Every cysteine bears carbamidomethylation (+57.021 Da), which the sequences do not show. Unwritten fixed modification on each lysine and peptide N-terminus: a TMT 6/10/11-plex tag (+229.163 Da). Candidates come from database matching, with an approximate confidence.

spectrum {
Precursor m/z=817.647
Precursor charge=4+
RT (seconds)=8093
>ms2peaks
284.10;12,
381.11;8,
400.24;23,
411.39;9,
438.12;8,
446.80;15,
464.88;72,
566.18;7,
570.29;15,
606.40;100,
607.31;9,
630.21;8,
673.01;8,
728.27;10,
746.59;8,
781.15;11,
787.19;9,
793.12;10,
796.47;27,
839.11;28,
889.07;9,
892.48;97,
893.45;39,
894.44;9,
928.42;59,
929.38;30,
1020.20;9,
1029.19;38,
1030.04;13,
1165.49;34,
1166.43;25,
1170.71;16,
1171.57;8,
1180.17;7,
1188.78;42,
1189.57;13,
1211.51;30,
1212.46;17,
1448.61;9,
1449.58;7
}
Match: GLP[+15.9949]GPPGAP[+15.9949]GPQGFQGPPGEPGEPGGSGPM[+15.9949]GPR [15%]; GLP[+15.9949]GPPGAP[+15.9949]GPQGFQGPPGEPGEP[+15.9949]GGSGPMGPR [15%]; none of these [70%]
Positional isomers that this scan does not fully resolve.
Identified fragments, assuming the first: 400.24 -> b2, 411.39 -> b7++, 446.80 -> b8++, 464.88 -> y10++, 570.29 -> b4, 606.40 -> y13++, 630.21 -> y6, 673.01 -> b13++, 796.47 -> y17++, 839.11 -> b16++, 889.07 -> y19++, 892.48 -> b8, 893.45 -> b8 iso1, 928.42 -> y10, 929.38 -> y10 iso1, 1020.20 -> b20-H2O++, 1029.19 -> b20++, 1170.71 -> b23++, 1188.78 -> y25++, 1211.51 -> y13, 1212.46 -> y13 iso1

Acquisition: Sample from Mus musculus. Proteolytic enzyme: trypsin. Fragmentation by CID; spectra measured on Orbitrap Fusion Lumos. Low-resolution MS/MS; allow 0.5 m/z on fragment masses.